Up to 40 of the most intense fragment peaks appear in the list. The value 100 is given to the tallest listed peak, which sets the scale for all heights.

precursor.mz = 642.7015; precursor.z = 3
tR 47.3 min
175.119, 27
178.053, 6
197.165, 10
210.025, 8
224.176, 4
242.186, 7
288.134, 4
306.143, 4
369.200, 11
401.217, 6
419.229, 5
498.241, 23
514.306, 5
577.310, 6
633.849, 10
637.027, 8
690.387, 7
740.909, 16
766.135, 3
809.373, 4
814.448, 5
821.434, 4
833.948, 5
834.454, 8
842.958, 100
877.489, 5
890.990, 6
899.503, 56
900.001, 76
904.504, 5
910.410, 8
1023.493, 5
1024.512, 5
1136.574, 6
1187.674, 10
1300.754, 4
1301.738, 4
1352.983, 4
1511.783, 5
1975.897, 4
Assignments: 842.958 -> y15^2 | 900.001 -> y16^2 iso1 | 899.503 -> y16^2 | 175.119 -> y1 | 498.241 -> y4 | 740.909 -> y13^2 | 369.200 -> y3 | 633.849 -> y11^2 | 910.410 -> y8-NH3 | 637.027 -> prec-NH3^3 | 834.454 -> y15-NH3^2 | 690.387 -> y12^2 | 242.186 -> b2 | 890.990 -> y16-NH3^2 | 1136.574 -> y10-NH3 | 577.310 -> y10^2 | 814.448 -> y14^2 | 1023.493 -> y9-NH3 | 833.948 -> y15-H2O^2 | 419.229 -> int. LGFT | 809.373 -> y7-NH3 | 224.176 -> b2-H2O | 288.134 -> int. GFT-H2O | 306.143 -> int. GFT
Hits:
* KLGFTIILLTGRDEGHR 99%
Formula: C86H144N26O24 | Calculated mass: 1925.0847 Da | Precursor mass error: -1.0 ppm | Intensity explained: 82% | Bonds covered: 10 of 16 | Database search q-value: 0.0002 | Precursor neutral mass: 1925.083 Da

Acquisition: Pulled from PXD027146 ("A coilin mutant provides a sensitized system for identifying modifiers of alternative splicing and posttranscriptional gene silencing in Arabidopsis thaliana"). In terms of species, the sample is from Arabidopsis thaliana. Sample details: strain: Col-0; material: seedlings; time: 2 weeks old. Cleaved with trypsin. Tandem mass spectra were obtained on Q Exactive by means of HCD fragmentation.